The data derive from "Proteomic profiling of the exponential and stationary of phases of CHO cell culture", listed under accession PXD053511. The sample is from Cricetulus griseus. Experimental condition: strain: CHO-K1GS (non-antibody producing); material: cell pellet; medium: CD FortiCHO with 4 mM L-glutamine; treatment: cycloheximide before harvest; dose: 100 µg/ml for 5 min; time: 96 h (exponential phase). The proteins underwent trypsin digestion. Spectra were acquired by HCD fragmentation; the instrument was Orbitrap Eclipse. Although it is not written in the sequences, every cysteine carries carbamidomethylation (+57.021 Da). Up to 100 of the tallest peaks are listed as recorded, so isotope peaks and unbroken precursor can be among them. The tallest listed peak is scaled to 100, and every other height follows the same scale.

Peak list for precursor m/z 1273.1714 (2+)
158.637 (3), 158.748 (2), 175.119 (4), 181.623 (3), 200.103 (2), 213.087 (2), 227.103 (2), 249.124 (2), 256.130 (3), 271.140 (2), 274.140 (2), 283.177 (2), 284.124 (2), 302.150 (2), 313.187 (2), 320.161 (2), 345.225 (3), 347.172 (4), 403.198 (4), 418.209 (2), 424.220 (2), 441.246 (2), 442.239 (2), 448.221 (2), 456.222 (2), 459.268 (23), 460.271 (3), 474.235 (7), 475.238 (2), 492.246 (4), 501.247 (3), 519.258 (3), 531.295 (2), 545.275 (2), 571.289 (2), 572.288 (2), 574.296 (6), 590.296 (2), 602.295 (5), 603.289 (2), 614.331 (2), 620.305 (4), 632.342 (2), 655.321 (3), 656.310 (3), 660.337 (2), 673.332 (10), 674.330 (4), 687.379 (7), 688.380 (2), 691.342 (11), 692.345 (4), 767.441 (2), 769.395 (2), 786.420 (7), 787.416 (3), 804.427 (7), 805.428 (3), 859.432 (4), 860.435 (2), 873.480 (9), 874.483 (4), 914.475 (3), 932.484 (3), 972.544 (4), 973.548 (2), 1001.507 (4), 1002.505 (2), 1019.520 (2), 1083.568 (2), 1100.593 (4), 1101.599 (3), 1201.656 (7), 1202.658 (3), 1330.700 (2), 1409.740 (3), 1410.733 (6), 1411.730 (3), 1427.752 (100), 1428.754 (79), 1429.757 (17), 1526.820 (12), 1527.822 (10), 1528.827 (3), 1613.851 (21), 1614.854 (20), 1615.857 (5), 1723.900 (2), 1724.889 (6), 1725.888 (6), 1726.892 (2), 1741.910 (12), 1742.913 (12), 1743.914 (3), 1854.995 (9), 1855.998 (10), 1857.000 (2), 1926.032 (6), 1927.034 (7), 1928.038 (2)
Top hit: TATFAQALQSVPETQVSVLDNGLR
Estimated confidence: near certain
Formula: C110H181N31O38
Share of listed intensity explained: 89%
Backbone bonds with an ion: 17 of 23
Stretches of unproven order: T1-T3, F4-A5, T14-Q15, S17-V18, G22-L23
Peak annotations: 175.119 = y1, 200.103 = AQ internal, 227.103 = PE internal, 249.124 = TF internal, 256.130 = b3-18, 271.140 = AQA internal, 274.140 = b3, 302.150 = ATF-18 internal, 313.187 = QAL internal, 320.161 = ATF internal, 345.225 = y3, 347.172 = FAQ internal, 403.198 = b4-18, 418.209 = FAQA internal, 441.246 = QALQ internal, 442.239 = y4-17, 448.221 = TFAQ internal, 459.268 = y4, 460.271 = y4 13C, 474.235 = b5-18, 475.238 = b5-18 13C, 492.246 = b5, 574.296 = y5, 602.295 = b6-18, 620.305 = b6, 673.332 = b7-18, 674.330 = b7-18 13C, 687.379 = y6, 688.380 = y6 13C, 691.342 = b7, 692.345 = b7 13C, 786.420 = b8-18, 804.427 = b8, 805.428 = b8 13C, 873.480 = y8, 874.483 = y8 13C, 914.475 = b9-18, 932.484 = b9, 972.544 = y9, 973.548 = y9 13C, 1001.507 = b10-18, 1002.505 = b10-18 13C, 1019.520 = b10, 1201.656 = y11, 1202.658 = y11 13C, 1330.700 = y12, 1409.740 = y13-18, 1410.733 = y13-17, 1411.730 = y13-17 13C, 1427.752 = y13, 1428.754 = y13 13C, 1429.757 = y13 13C2, 1526.820 = y14, 1527.822 = y14 13C, 1528.827 = y14 13C2, 1613.851 = y15, 1614.854 = y15 13C, 1615.857 = y15 13C2, 1723.900 = y16-18, 1724.889 = y16-17, 1725.888 = y16-17 13C, 1726.892 = y16-17 13C2, 1741.910 = y16, 1742.913 = y16 13C, 1743.914 = y16 13C2, 1854.995 = y17, 1855.998 = y17 13C, 1857.000 = y17 13C2, 1926.032 = y18, 1927.034 = y18 13C, 1928.038 = y18 13C2